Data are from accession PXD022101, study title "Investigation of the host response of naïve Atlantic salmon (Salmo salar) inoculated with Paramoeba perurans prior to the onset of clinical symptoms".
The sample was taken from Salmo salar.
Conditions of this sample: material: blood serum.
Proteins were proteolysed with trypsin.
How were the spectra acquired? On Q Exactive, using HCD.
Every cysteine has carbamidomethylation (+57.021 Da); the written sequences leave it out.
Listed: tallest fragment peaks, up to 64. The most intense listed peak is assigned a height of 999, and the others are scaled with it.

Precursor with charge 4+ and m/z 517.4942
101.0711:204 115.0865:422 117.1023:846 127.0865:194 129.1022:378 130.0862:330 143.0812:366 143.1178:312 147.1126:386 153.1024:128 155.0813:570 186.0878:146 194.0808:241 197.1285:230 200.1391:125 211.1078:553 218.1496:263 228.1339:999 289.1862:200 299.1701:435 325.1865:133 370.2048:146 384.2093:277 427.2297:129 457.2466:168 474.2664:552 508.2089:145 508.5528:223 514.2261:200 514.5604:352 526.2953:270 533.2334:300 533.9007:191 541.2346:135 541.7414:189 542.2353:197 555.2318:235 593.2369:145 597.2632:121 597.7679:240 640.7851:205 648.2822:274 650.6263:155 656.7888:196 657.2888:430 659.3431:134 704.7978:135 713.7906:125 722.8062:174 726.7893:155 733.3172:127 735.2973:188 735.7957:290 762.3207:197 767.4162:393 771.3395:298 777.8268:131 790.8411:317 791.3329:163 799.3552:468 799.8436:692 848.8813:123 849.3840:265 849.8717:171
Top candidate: VQAAVGPMTESLGEGQGQAAK plus a potassium ion in place of a proton (+37.956 Da), site not determined (probable, 90%)
Protein: Apolipoprotein A-II (apoa2, A0A1S3N7Q2); Residues: 51-71; Taxon: Salmo salar
Labelled peaks:
101.0711  Q immonium
115.0865  int. AA-CO
127.0865  int. GP-CO
129.1022  y1-H2O
130.0862  y1-NH3
143.0812  int. AA
147.1126  y1
155.0813  int. GP
186.0878  int. GQ
200.1391  a2
211.1078  b2-NH3
218.1496  y2
228.1339  b2
289.1862  y3
299.1701  b3
325.1865  int. AVGP
370.2048  b4
457.2466  y5-NH3
474.2664  y5
526.2953  b6
597.7679  y12-H2O++
648.2822  y13-H2O++
657.2888  y13++
659.3431  y7
722.8062  y14++
762.3207  y15-H2O++
771.3395  y15++
790.8411  y16-H2O++
791.3329  y16-NH3++
799.8436  y16++
849.3840  y17++